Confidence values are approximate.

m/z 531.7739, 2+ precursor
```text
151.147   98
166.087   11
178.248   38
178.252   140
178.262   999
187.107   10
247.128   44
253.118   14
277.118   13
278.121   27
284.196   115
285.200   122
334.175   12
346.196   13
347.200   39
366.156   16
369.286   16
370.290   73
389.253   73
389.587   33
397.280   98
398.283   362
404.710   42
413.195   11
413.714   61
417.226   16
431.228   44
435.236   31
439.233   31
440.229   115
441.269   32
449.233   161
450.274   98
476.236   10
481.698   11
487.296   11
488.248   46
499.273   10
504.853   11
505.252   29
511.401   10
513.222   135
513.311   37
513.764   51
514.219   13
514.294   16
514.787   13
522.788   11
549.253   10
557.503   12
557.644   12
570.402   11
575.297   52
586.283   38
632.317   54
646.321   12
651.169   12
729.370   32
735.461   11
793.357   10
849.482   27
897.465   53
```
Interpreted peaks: y1 = 166.09, y3 = 334.18, y4 = 431.23, y5 = 488.25, y7 = 646.32, y8 = 793.36, b3 = 417.23, b5 = 575.30, b6 = 632.32, b7 = 729.37, b8 2+ = 413.71, b9 = 897.47, b9 2+ = 449.23, b8-H2O 2+ = 404.71, b9-H2O 2+ = 440.23
Likeliest peptide: RIM(ox)GTGPPAF (0.99)
PTMs: oxidation on M3
Matched intensity: 19%
Cleavages seen: 7 of 9
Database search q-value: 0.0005
Protein: Protein O-mannosyl-transferase TMTC4 (TMTC4, Q5T4D3)
Organism: Homo sapiens

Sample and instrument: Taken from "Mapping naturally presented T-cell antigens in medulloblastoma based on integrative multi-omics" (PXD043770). In terms of species, the sample is from Homo sapiens. Conditions of this sample: material: brain tumor tissue; clinical group: medulloblastoma; extract: HLA class I immunoprecipitation (W6/32). Enzyme field: none; sample not digested. These are CID spectra acquired on Orbitrap Fusion Lumos.